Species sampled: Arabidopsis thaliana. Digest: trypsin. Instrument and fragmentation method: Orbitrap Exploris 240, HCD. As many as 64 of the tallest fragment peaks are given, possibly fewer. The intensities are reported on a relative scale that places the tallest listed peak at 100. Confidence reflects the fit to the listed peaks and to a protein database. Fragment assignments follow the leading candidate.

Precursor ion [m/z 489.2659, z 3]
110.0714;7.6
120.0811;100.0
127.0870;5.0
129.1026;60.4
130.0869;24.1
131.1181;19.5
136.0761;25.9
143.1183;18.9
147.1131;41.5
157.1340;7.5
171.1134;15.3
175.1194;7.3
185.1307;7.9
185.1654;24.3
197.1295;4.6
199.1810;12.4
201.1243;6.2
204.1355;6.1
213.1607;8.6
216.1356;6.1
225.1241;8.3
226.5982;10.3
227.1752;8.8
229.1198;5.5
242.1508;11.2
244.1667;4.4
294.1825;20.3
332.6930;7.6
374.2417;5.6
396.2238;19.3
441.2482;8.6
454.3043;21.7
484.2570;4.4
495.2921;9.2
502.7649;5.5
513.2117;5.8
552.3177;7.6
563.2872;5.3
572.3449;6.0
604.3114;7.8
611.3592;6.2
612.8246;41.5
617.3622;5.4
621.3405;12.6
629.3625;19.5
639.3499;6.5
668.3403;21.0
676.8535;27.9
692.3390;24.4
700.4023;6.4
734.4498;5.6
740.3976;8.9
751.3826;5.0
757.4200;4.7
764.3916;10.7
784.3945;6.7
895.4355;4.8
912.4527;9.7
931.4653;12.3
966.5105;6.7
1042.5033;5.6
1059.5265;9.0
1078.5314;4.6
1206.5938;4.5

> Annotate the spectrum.
147.1131 y_1+ +K; 294.1825 y_2+ +F; 441.2482 y_3+ +F; 611.3592 y_5+ +GL; 740.3976 y_6+ +E; 563.2872 y_9++ +DRN; 612.8246 y_10++ +V; 676.8535 y_11++ +Q; 242.1508 b_2+ +IQ; 912.4527 b_8+; 129.1026 y_1-H2O+; 130.0869 y_1-NH3+; 604.3114 y_10-NH3++; 668.3403 y_11-NH3++; 225.1241 b_2-NH3+; 895.4355 b_8-NH3+; 143.1183 int GL-CO; 171.1134 int GL; 120.0811 imm. F

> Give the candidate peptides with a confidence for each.
IQVDRNEGLFFK, probability 0.99

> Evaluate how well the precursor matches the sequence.
Theoretical m/z = 489.2648, thus error = +2.3 ppm.

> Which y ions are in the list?
y1, y2, y3, y5, y6, y9, y10 and y11.

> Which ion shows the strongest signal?
The m/z 120.0811 peak is imm. F, meaning the immonium ion of phenylalanine.